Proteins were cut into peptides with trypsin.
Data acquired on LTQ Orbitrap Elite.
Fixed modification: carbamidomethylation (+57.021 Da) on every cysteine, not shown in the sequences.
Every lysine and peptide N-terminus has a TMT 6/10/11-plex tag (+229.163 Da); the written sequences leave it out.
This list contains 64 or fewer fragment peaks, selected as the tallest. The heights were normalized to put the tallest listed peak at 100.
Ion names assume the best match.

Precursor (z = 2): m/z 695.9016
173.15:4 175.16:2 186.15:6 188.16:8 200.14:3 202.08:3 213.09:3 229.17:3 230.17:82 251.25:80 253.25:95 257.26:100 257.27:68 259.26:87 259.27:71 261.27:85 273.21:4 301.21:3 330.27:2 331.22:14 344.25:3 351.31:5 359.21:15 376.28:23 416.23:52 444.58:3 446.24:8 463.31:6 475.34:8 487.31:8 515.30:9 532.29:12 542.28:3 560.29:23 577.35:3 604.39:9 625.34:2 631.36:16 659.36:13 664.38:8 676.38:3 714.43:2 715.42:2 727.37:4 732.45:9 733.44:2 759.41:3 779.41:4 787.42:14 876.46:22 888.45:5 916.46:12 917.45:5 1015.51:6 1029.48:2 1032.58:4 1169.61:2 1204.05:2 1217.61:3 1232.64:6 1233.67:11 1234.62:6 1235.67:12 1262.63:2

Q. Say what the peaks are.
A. 376.28 y1 +K, 475.34 y2 +V, 604.39 y3 +E, 732.45 y4 +Q, 359.21 b1 +E, 446.24 b2 +S, 560.29 b3 +N, 659.36 b4 +V, 787.42 b5 +Q, 916.46 b6 +E, 714.43 y4-18, 715.42 y4-17, 542.28 b3-18, 331.22 a1, 532.29 a3, 631.36 a4, 759.41 a5, 230.17 tag ion

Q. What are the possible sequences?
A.
- ESNVQEVK [secure, 99%]

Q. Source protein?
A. Serine/threonine-protein phosphatase (MGAL_10B063881, A0A8B6HGT0), residues 45 to 52.

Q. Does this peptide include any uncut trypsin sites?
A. Missed cleavages: none.

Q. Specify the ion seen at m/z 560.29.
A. Peak at m/z 560.29, assigned b3: the first 3 residues (ESN), charge 1+.

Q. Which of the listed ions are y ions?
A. y1, y2, y3 and y4.